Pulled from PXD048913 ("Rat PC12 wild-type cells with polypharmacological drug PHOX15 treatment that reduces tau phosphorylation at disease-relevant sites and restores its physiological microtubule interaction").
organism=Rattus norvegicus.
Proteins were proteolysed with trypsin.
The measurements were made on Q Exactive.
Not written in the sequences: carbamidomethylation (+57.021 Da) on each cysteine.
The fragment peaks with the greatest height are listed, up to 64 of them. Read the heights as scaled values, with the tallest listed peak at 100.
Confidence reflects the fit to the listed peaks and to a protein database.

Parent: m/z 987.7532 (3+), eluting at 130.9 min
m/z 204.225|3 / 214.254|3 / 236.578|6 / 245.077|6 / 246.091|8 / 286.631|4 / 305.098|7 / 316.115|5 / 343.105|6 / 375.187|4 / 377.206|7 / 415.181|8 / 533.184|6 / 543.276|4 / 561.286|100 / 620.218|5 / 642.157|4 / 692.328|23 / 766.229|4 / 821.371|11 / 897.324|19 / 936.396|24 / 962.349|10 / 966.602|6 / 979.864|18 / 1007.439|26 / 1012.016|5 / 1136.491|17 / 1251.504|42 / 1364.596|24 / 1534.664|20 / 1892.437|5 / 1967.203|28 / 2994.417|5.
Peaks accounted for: 377.206 [y3], 561.286 [y5], 692.328 [y6], 821.371 [y7], 936.396 [y8], 1007.439 [y9], 1136.491 [y10], 1251.504 [y11], 1364.596 [y12], 305.098 [b2], 533.184 [b4], 620.218 [b5], 897.324 [b7], 543.276 [y5-H2O], 245.077 [internal DE], 246.091 [internal MN], 316.115 [internal DEA], 415.181 [internal PSTE]
ID: (+42.01)-MMNNSNYSDASGLGLLDEADEMPSTEK
How sure: firm
Alternative assignments: n/a
Elemental formula: C120H189N31O50S3 | Precursor error: +0.5 ppm | Share of listed intensity explained: 72% | Bonds covered: 13 of 26 | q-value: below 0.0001